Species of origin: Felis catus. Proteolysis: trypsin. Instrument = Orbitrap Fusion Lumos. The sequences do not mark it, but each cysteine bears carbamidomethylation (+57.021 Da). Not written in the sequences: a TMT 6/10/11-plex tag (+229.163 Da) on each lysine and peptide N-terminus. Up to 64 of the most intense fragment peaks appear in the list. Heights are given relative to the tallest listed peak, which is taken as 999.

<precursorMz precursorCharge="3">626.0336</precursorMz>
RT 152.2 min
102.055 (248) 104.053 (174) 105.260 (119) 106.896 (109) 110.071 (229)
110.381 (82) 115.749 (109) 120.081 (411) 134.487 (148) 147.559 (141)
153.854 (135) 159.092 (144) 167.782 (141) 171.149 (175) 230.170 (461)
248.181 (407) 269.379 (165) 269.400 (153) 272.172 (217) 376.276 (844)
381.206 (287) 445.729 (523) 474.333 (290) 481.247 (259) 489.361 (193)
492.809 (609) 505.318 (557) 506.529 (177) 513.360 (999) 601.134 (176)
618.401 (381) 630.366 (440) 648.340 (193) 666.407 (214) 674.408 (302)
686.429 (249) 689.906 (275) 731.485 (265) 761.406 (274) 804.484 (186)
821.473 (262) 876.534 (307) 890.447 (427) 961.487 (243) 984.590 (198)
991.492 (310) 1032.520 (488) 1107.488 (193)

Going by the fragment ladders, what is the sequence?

The precursor m/z of 626.0336 at charge 3+ translates to a neutral mass of 1875.079 Da.

y series (read from the C-terminus; start 19.018, water plus a proton):
y1 376.276: +357.258 = K(+229.16)
y2 505.318: +129.042 = E
y3 618.401: +113.083 = L/I
y4 731.485: +113.084 = L/I
From: last y ion; to: whole peptide (MH+); difference: 1144.60 = a gap that this step does not resolve

From a start of one proton (1.007), the b ions read from the N-terminal end:
b? 630.366: +629.359 = a gap that this step does not resolve
b? 761.406: +131.040 = M
b? 890.447: +129.041 = E
b? 961.487: +71.040 = A
b? 1032.520: +71.033 = A

The complement of y 731.485 lies 113.09 from b 1032.520: L/I

What the steps support is [gap 629.359]MEAALLLEK; they leave the rest open. Read L as L or I.

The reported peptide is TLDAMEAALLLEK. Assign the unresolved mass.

[TMT6plex]-TLDA accounts for the 629.359 gap (calc. 629.359).
The peptide's calculated mass is 1875.079 Da.

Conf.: almost certain
Explained peaks:
* 102.055 = E immonium
* 104.053 = M immonium
* 230.170 = intact tag
* 376.276 = y1
* 505.318 = y2
* 618.401 = y3
* 630.366 = b4
* 731.485 = y4
* 761.406 = b5
* 890.447 = b6
* 961.487 = b7
* 1032.520 = b8